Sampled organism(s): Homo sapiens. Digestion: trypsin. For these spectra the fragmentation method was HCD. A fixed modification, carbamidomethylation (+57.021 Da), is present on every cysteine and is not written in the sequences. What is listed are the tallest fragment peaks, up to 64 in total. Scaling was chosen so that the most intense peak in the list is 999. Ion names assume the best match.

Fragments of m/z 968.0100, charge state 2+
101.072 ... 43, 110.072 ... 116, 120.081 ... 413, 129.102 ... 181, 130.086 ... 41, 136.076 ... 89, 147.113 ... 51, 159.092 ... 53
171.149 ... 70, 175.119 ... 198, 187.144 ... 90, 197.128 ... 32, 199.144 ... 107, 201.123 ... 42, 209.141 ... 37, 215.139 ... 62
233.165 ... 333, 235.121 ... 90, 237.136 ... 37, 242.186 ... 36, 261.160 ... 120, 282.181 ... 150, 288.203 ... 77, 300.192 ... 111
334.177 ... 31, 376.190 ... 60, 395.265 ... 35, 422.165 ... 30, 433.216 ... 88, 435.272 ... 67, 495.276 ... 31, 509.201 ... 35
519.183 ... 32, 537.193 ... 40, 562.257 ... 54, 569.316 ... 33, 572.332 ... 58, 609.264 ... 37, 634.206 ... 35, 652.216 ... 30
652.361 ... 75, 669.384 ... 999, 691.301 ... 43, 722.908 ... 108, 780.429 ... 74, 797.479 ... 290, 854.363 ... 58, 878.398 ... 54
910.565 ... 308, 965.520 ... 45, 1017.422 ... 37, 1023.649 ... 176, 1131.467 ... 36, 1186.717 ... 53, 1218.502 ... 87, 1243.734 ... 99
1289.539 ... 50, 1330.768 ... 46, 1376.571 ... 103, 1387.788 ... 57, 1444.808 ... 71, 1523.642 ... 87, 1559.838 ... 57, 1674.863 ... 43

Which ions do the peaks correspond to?
y1 +R 175.119, y2 +L 288.203, y3 +F 435.272, y4 +H 572.332, y5 +P 669.384, y6 +K 797.479, y7 +L 910.565, y8 +I 1023.649, y9 +Y 1186.717, y10 +G 1243.734, y11 +S 1330.768, y12 +G 1387.788, y13 +G 1444.808, y13++ 722.908, y14 +N[Deamidated] 1559.838, y14++ 780.429, y15 +D 1674.863, b2 +FL 261.160, b3 +D 376.190, y5-NH3 652.361, a2 233.165, internal PH 235.121, internal LK 242.186, internal GYI 334.177, internal PHFL 495.276, immonium H 110.072, immonium F 120.081, immonium Y 136.076

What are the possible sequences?
FLDN[Deamidated]GGSGYILKPHFLR 99%
Probably co-isolated: VVTIFSASNYYEEGSNR, 2+, precursor 968.46. Ions: b2 199.144, b3 300.192, y4 433.216, y5 562.257, y6 691.301, y7 854.363, y9 1131.467, y10 1218.502, y11 1289.539, y12 1376.571, y13 1523.642